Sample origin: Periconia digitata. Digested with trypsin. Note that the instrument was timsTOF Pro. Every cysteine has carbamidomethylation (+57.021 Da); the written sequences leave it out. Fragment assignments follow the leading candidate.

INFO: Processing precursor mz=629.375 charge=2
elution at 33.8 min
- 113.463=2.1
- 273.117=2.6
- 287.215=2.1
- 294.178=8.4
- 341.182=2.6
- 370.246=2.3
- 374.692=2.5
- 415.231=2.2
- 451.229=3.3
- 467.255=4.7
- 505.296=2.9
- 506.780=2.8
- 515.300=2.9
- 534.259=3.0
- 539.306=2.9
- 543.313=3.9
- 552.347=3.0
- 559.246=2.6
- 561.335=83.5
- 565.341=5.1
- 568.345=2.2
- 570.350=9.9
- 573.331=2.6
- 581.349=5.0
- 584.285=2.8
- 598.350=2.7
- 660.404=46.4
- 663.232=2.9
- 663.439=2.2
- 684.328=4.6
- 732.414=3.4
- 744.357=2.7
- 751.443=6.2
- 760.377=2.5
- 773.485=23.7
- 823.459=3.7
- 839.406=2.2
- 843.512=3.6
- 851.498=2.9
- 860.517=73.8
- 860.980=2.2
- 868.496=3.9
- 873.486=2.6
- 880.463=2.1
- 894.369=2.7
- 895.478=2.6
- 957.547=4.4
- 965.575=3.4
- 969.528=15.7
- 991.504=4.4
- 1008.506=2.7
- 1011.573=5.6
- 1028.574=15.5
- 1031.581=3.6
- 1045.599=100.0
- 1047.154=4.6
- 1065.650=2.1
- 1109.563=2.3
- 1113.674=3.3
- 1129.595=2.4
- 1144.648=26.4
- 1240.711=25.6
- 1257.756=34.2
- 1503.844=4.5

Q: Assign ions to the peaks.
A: 273.117: int. GQS, 294.178: y(2)+, 415.231: int. PGIF, 467.255: b(5)-H2O+, 561.335: y(5)+, 598.350: b(6)+, 660.404: y(6)+, 773.485: y(7)+, 851.498: b(9)+, 860.517: y(8)+, 1028.574: y(10)-NH3+, 1045.599: y(10)+

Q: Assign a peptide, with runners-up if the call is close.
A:
1. IVGQSIVPGIFK	near certain

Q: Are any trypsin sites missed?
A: Count: 0.

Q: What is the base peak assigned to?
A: Assignment for m/z 1045.599: y(10)+, i.e. the last 10 residues (GQSIVPGIFK), charge 1+.